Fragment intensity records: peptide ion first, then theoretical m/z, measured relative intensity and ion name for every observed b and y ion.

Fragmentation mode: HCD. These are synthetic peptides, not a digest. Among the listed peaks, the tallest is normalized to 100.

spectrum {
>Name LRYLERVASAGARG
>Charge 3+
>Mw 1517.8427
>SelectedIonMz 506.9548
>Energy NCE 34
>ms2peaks
• 270.192, 13 "b2"
• 338.195, 4 "b5^2"
• 360.199, 14 "y4"
• 416.245, 30 "b6^2"
• 422.741, 32 "y9^2"
• 431.236, 24 "y5"
• 487.262, 47 "y10^2"
• 518.268, 46 "y6"
• 543.804, 23 "y11^2"
• 544.814, 5 "b9^2"
• 546.340, 10 "b4"
• 580.333, 5 "b10^2"
• 589.305, 40 "y7"
• 608.844, 27 "b11^2"
• 625.336, 100 "y12^2"
• 644.362, 23 "b12^2"
• 675.382, 16 "b5"
• 688.374, 21 "y8"
}

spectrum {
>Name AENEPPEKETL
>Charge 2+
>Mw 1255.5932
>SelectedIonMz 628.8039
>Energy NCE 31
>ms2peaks
• 132.102, 7 "y1"
• 201.087, 17 "b2"
• 233.150, 7 "y2"
• 315.130, 15 "b3"
• 407.221, 15 "y7^2"
• 444.173, 8 "b4"
• 490.287, 9 "y4"
• 716.383, 19 "y6"
• 813.435, 100 "y7"
}

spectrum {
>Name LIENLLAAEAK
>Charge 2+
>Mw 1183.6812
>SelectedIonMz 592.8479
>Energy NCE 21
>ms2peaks
• 147.113, 4 "y1"
• 218.150, 10 "y2"
• 227.175, 71 "b2"
• 347.193, 8 "y3"
• 356.218, 13 "b3"
• 418.230, 15 "y4"
• 470.261, 11 "b4"
• 479.764, 11 "y9^2"
• 489.267, 31 "y5"
• 536.306, 7 "y10^2"
• 583.345, 20 "b5"
• 602.351, 49 "y6"
• 696.429, 7 "b6"
• 715.435, 11 "y7"
• 767.466, 3 "b7"
• 829.478, 26 "y8"
• 838.503, 3 "b8"
• 958.520, 100 "y9"
• 967.546, 3 "b9"
• 1038.583, 1 "b10"
• 1071.604, 5 "y10"
}

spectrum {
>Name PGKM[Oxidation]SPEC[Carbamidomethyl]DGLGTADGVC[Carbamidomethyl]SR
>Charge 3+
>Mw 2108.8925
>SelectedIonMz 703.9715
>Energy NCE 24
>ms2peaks
• 155.081, 1 "b2"
• 175.119, 3 "y1"
• 262.151, 4 "y2"
• 283.176, 5 "b3"
• 372.173, 5 "b7^2"
• 382.671, 2 "y7^2"
• 422.182, 19 "y3"
• 430.212, 3 "b4"
• 433.195, 7 "y8^2"
• 452.189, 7 "b8^2"
• 461.706, 6 "y9^2"
• 509.702, 42 "b9^2"
• 517.244, 7 "b5"
• 518.248, 8 "y10^2"
• 521.250, 7 "y4"
• 538.213, 23 "b10^2"
• 546.759, 2 "y11^2"
• 578.271, 47 "y5"
• 594.755, 67 "b11^2"
• 623.266, 21 "b12^2"
• 673.789, 25 "b13^2"
• 684.288, 3 "y13^2"
• 693.298, 69 "y6"
• 709.308, 21 "b14^2"
• 743.339, 8 "b7"
• 764.336, 60 "y7"
• 766.821, 26 "b15^2"
• 795.332, 2 "b16^2"
• 797.335, 9 "y15^2"
• 844.866, 5 "b17^2"
• 865.383, 28 "y8"
• 903.370, 3 "b8"
• 922.405, 100 "y9"
• 1006.927, 3 "y19^2"
• 1018.397, 4 "b9"
• 1035.489, 6 "y10"
• 1075.418, 7 "b10"
• 1092.510, 10 "y11"
• 1188.502, 8 "b11"
• 1207.537, 5 "y12"
• 1245.524, 3 "b12"
}

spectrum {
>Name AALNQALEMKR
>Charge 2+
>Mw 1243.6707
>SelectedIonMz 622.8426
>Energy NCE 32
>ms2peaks
• 143.081, 23 "b2"
• 175.119, 44 "y1"
• 256.166, 22 "b3"
• 303.214, 9 "y2"
• 370.208, 12 "b4"
• 434.254, 30 "y3"
• 438.242, 5 "y7^2"
• 495.263, 26 "y8^2"
• 498.267, 9 "b5"
• 551.805, 34 "y9^2"
• 563.297, 42 "y4"
• 569.304, 4 "b6"
• 587.324, 15 "y10^2"
• 676.381, 63 "y5"
• 747.418, 100 "y6"
• 875.477, 52 "y7"
• 989.520, 73 "y8"
• 1102.604, 15 "y9"
}

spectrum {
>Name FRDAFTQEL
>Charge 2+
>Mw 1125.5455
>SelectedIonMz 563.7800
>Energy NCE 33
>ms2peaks
• 132.102, 57 "y1"
• 245.624, 1 "b4^2"
• 261.145, 8 "y2"
• 304.177, 8 "b2"
• 319.158, 2 "b5^2"
• 369.682, 15 "b6^2"
• 389.203, 4 "y3"
• 419.204, 14 "b3"
• 433.711, 5 "b7^2"
• 490.241, 31 "b4"
• 490.246, 31 "y8^2"
• 498.233, 8 "b8^2"
• 637.309, 100 "b5"
• 637.319, 100 "y5"
• 738.357, 60 "b6"
• 823.383, 4 "y7"
• 866.416, 95 "b7"
• 995.458, 40 "b8"
}

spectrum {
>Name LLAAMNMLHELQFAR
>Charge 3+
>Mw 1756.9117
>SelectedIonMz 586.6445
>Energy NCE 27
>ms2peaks
• 175.119, 1 "y1"
• 227.175, 12 "b2"
• 246.156, 1 "y2"
• 298.213, 3 "b3"
• 369.250, 1 "b4"
• 393.224, 1 "y3"
• 450.738, 1 "y7^2"
• 507.280, 1 "y8^2"
• 521.283, 2 "y4"
• 572.800, 1 "y9^2"
• 629.822, 5 "y10^2"
• 634.367, 2 "y5"
• 695.342, 11 "y11^2"
• 730.860, 20 "y12^2"
• 763.410, 3 "y6"
• 766.379, 100 "y13^2"
• 822.921, 16 "y14^2"
• 900.469, 8 "y7"
• 1013.553, 3 "y8"
• 1144.593, 1 "y9"
• 1258.636, 1 "y10"
}

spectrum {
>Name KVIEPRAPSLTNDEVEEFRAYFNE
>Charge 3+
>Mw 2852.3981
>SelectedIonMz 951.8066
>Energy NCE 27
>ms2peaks
• 148.060, 52 "y1"
• 228.171, 24 "b2"
• 262.103, 34 "y2"
• 470.297, 21 "b4"
• 653.878, 34 "b12^2"
• 711.391, 68 "b13^2"
• 775.912, 100 "b14^2"
• 825.446, 57 "b15^2"
• 889.968, 41 "b16^2"
• 954.489, 23 "b17^2"
• 1075.484, 40 "y8"
• 1192.561, 77 "y20^2"
• 1204.527, 67 "y9"
• 1223.124, 37 "b21^2"
• 1296.658, 31 "b22^2"
• 1303.595, 23 "y10"
• 1313.625, 67 "y22^2"
• 1363.159, 33 "y23^2"
}